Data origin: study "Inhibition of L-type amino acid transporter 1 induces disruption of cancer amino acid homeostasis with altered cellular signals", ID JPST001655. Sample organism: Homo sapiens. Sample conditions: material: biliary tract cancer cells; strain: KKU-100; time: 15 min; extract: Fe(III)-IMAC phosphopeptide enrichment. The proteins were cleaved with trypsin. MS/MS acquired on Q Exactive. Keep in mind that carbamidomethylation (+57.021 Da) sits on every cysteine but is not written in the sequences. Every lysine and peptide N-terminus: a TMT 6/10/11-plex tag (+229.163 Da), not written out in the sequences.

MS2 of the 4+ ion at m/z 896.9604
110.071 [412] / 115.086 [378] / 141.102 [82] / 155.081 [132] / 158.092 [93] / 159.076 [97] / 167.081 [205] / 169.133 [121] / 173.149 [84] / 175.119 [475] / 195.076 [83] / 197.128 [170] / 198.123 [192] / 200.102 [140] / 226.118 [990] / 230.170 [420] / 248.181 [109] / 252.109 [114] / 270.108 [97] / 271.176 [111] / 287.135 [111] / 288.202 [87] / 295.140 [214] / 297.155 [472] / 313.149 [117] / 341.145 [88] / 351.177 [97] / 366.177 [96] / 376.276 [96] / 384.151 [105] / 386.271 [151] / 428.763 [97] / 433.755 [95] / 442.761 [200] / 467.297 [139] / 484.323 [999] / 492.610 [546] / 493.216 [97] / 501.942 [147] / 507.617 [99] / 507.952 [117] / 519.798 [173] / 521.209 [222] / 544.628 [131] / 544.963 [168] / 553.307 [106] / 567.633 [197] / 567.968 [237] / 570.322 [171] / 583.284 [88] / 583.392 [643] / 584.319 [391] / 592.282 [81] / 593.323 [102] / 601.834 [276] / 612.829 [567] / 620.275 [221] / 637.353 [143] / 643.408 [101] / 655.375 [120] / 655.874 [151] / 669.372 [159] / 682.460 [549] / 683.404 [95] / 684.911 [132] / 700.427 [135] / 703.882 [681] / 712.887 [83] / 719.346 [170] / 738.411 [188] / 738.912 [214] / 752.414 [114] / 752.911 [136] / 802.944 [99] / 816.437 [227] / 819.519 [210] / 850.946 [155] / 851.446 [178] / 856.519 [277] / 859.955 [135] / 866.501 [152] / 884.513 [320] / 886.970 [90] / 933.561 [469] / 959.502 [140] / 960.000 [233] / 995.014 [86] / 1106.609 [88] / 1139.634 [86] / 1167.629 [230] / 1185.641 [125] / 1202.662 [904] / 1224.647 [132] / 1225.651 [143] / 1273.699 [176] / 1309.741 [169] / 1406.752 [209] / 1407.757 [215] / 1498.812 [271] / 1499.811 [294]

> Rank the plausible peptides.
  RVASGPSPGEGIS(ph)PQSAQAPQAPGDNHVVPVLR [probable]

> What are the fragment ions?
175.119 (y1), 288.202 (y2), 484.323 (y4), 583.392 (y5), 682.460 (y6), 819.519 (y7), 933.561 (y8), 553.307 (y10^2+), 1202.662 (y11), 601.834 (y11^2+), 1273.699 (y12), 637.353 (y12^2+), 1498.812 (y14), 386.271 (b1), 643.408 (b4), 700.427 (b5), 884.513 (b7), 442.761 (b7^2+), 519.798 (b9^2+), 1167.629 (b10), 584.319 (b10^2+), 1224.647 (b11), 612.829 (b11^2+), 669.372 (b12^2+), 158.092 (y1-NH3), 271.176 (y2-NH3), 467.297 (y4-NH3), 1185.641 (y11-NH3), 593.323 (y11-NH3^2+), 683.404 (b5-NH3), 866.501 (b7-H2O), 433.755 (b7-H2O^2+), 1406.752 (b13-H3PO4), 703.882 (b13-H3PO4^2+), 752.414 (b14-H3PO4^2+), 816.437 (b15-H3PO4^2+), 859.955 (b16-H3PO4^2+), 959.502 (b18-H3PO4^2+), 995.014 (b19-H3PO4^2+), 856.519 (a7), 1139.634 (a10), 155.081 (internal-GP), 159.076 (internal-AS), 169.133 (internal-VP-CO), 197.128 (internal-VP), 198.123 (internal-PQ-CO), 200.102 (internal-AQ), 226.118 (internal-PQ), 252.109 (internal-NH), 270.108 (internal-PGD), 287.135 (internal-QSA), 295.140 (internal-PQS-H2O), 297.155 (internal-QAP), 313.149 (internal-PQS), 341.145 (internal-PGEG), 351.177 (internal-NHV), 384.151 (internal-PGDN), 521.209 (internal-PGDNH), 583.284 (internal-PQSAQA), 620.275 (internal-PGDNHV), 110.071 (immonium H), 230.170 (intact tag), 752.911 (b14-H3PO4^2+ isotope), 960.000 (b18-H3PO4^2+ isotope), 1225.651 (b11 isotope), 1407.757 (b13-H3PO4 isotope), 1499.811 (y14 isotope)

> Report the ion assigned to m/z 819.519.
For m/z 819.519, the assignment is y7: the last 7 residues (HVVPVLR), charge 1+.